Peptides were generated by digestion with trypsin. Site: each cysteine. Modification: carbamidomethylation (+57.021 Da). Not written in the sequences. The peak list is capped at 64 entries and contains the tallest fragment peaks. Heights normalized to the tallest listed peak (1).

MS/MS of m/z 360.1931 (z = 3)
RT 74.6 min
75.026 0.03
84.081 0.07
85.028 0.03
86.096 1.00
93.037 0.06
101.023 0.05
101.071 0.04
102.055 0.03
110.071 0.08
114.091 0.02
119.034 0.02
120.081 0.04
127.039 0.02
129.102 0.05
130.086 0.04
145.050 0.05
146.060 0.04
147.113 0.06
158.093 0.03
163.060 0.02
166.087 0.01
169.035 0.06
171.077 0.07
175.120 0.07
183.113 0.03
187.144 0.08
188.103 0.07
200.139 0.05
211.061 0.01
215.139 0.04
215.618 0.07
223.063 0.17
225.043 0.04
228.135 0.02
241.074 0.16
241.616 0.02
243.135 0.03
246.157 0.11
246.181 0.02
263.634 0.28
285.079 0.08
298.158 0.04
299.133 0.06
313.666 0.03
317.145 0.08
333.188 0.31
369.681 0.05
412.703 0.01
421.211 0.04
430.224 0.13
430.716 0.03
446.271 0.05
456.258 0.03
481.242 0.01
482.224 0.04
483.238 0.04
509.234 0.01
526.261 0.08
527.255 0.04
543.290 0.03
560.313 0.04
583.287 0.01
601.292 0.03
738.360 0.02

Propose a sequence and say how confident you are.
#1 INLHETSHK: 0.98

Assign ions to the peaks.
Imm-K-NH3 84.081, Imm-L/I 86.096, Imm-E 102.055, Imm-H 110.071, y1-H2O 129.102, y1-NH3 130.086, y1 147.113, a2 200.139, b2 228.135, y6(2+) 369.681, int LHET 481.242, y8(2+) 483.238, y5-H2O 583.287, y5 601.292, y6 738.360

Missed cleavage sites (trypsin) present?
None were missed.

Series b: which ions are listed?
b2.